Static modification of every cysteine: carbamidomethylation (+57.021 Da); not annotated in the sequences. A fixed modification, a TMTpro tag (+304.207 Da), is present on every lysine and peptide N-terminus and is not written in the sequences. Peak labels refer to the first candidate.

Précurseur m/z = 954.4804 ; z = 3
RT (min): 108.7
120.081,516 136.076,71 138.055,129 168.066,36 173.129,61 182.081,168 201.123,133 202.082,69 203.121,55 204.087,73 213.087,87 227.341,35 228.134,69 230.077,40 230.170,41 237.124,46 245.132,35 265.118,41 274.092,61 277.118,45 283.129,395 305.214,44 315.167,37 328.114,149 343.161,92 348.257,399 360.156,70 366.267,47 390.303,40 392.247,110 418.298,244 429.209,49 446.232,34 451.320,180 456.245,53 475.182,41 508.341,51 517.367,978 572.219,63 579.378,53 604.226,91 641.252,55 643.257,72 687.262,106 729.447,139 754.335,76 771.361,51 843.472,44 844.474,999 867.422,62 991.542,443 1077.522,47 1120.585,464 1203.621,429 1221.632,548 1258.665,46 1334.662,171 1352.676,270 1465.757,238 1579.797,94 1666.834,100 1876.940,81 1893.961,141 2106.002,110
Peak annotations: 182.081 = y1; 283.129 = y2; 418.298 = b1; 517.367 = b2; 729.447 = b4; 844.474 = b5; 991.542 = b6; 1120.585 = b7; 1221.632 = b8; 1352.676 = b9; 1465.757 = b10; 1579.797 = b11; 1666.834 = b12; 1893.961 = b14; 265.118 = y2-H2O; 1203.621 = b8-H2O; 1334.662 = b9-H2O; 1876.940 = b14-NH3; 2106.002 = b16-NH3; 390.303 = a1; 173.129 = VT-CO internal; 201.123 = VT internal; 202.082 = NS internal; 213.087 = PD internal; 228.134 = LN internal; 230.077 = ND internal; 245.132 = ML internal; 277.118 = FE internal; 315.167 = LNS internal; 328.114 = PDD internal; 343.161 = IND internal; 429.209 = LNSN internal; 456.245 = INDL internal; 475.182 = PDDF internal; 604.226 = PDDFE internal; 120.081 = Imm-F; 136.076 = Imm-Y; 305.214 = tag ion
Likeliest peptide: IVPDDFETMLNSNINDLLMVTY
Chance of being right: 0.99
PTMs: only the fixed ones; Elemental formula: C121[13C]7H202N26[15N]2O41S2; Intensity explained: 79%; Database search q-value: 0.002; Source protein: Eukaryotic translation initiation factor 3 subunit F (Eif3f, D4AC36); Position in protein: 322-343; Cleavage: one end was not made by the enzyme; Residues the ladder does not order: P3-D4, N13-I14, N15-V20

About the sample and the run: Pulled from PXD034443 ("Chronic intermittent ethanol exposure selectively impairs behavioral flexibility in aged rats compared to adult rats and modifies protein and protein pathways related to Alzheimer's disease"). The origin of the sample is Rattus norvegicus. The sample: material: hippocampus; time: aged (70 weeks old at start); tmt mix: ethanol gavage and water gavage rats; fraction: 6. The digest was prepared with trypsin. Data acquired on Q Exactive HF.